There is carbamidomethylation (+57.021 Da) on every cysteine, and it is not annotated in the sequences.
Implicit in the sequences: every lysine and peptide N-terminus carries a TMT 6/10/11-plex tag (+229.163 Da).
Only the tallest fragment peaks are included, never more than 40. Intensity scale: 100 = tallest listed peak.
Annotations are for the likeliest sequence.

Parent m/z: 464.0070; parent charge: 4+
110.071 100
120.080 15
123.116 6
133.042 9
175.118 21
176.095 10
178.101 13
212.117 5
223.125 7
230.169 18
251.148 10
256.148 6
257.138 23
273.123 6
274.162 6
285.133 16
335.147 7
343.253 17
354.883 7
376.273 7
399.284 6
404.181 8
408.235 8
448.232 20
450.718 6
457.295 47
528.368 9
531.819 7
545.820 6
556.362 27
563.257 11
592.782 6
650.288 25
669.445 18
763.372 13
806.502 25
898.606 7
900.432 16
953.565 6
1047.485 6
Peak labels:
110.071 imm(H)
457.295 b2
556.362 b3
650.288 y5
806.502 b5
257.138 HF-CO internal
175.118 y1
448.232 y3
669.445 b4
230.169 tag ion
343.253 b1
900.432 y7
285.133 HF internal
120.080 imm(F)
763.372 y6
563.257 y4
251.148 LH internal
133.042 imm(C(cam))
528.368 a3
335.147 y2
450.718 y7²⁺
953.565 b6
545.820 b7²⁺
592.782 y9²⁺
273.123 y4-H2O²⁺
Peptide call: LNVLHFHLSDLCR
Assignment confidence: secure, 99%
Monoisotopic mass: 1851.9981 Da
Intensity explained: 81%
Cleavages seen: 12 of 12
Species: Nematostella vectensis
Residues whose order the peaks leave open: none

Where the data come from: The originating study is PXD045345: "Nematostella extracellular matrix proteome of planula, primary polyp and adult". Sample organism: Nematostella vectensis. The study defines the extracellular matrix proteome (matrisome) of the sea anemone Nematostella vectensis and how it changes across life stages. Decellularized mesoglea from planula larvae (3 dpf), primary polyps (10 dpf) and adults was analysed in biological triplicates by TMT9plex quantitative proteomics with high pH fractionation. Experimental condition: material: decellularized mesoglea (extracellular matrix). Protease: trypsin. Acquisition was done on Q Exactive.